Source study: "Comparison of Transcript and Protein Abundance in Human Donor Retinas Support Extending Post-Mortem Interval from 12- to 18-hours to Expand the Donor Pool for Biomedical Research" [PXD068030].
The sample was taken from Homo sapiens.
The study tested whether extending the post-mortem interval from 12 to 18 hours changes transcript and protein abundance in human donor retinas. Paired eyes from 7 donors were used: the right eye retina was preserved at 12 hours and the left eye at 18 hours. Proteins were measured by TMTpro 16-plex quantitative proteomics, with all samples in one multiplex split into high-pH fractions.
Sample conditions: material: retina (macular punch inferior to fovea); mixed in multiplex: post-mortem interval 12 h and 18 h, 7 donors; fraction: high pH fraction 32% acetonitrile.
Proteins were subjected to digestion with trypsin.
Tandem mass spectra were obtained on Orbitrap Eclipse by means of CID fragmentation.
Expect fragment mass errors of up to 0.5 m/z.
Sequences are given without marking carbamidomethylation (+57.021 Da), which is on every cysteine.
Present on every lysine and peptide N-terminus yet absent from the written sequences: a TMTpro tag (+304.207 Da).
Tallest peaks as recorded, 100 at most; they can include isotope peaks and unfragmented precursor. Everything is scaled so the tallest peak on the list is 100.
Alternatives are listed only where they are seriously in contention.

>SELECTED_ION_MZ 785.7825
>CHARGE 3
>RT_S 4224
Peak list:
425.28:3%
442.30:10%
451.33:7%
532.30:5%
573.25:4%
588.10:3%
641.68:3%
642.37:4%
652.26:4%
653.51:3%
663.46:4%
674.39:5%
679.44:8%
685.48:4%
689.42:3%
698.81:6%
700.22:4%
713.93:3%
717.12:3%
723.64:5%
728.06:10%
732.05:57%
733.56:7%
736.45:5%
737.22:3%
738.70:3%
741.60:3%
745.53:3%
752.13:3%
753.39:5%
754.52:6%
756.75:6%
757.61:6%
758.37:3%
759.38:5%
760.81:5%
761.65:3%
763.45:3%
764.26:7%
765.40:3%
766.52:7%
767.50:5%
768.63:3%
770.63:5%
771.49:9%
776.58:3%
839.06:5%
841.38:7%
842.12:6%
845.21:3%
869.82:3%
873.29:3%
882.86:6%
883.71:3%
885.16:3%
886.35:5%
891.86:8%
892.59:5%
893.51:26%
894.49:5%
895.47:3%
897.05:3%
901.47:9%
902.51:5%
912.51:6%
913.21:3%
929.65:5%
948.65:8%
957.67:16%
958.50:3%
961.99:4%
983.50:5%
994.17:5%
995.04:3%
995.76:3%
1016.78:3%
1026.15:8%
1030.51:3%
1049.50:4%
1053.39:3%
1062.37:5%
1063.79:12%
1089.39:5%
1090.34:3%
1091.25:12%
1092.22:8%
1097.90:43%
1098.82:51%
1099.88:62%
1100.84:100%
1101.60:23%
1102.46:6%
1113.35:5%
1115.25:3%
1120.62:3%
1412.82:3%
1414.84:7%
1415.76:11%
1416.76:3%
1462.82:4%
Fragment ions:
y4 442.30
y5 573.25
y6 674.39
y8 901.47
y9 1030.51
y10 1462.82
y10 2+ 732.05
b3 532.30
b4 679.44
b6 893.51
b8 2+ 728.06
b11 2+ 891.86
b12 2+ 957.67
b15 2+ 1091.25
b12-H2O 2+ 948.65
b6 isotope 894.49
y8 isotope 902.51
Matches:
1. GAVFVDKENLTMPGLR: almost certain
Calculated monoisotopic mass: 2354.3277 Da; Precursor mass error: -0.9 ppm; Explained intensity: 24%; Bonds covered: 9 of 15; Taxon: Homo sapiens; Neutral mass: 2354.326 Da; Order not fixed by the main ion series: G1-V3, V5-D6, N9-L10, P13-L15